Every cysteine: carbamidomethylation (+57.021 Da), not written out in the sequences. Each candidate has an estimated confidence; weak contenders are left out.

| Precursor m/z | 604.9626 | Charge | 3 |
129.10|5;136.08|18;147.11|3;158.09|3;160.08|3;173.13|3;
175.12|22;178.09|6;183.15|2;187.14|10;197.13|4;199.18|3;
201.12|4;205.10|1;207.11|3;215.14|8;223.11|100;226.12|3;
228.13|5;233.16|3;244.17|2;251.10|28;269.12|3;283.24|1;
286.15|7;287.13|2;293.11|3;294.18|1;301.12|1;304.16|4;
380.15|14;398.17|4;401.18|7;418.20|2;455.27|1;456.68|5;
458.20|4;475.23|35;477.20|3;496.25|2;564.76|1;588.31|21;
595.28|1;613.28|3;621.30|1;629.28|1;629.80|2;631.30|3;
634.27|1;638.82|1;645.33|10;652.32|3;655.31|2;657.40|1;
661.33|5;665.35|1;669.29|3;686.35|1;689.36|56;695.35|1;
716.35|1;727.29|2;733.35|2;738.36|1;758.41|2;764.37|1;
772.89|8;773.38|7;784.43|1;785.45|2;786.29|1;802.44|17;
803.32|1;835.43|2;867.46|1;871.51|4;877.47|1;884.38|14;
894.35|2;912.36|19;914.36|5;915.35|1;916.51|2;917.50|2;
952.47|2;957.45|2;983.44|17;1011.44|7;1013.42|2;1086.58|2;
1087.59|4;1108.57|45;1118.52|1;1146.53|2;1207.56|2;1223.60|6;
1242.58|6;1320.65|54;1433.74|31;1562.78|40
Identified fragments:
- 147.11: y1+
- 588.31: y5+
- 631.30: y10++
- 1562.78: y13+
- 251.10: b2+
- 129.10: y1-H2O+
- 716.35: y12-H2O++
- 772.89: y13-H2O++
- 773.38: y13-NH3++
- 1207.56: b10-H2O+
- 223.11: a2+
- 136.08: Y immonium
Proposed sequence: YSITSVTYYFTPENK
Posterior probability: 60%

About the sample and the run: The material is from Ovis aries. The protease used was trypsin. Which instrument? Q Exactive.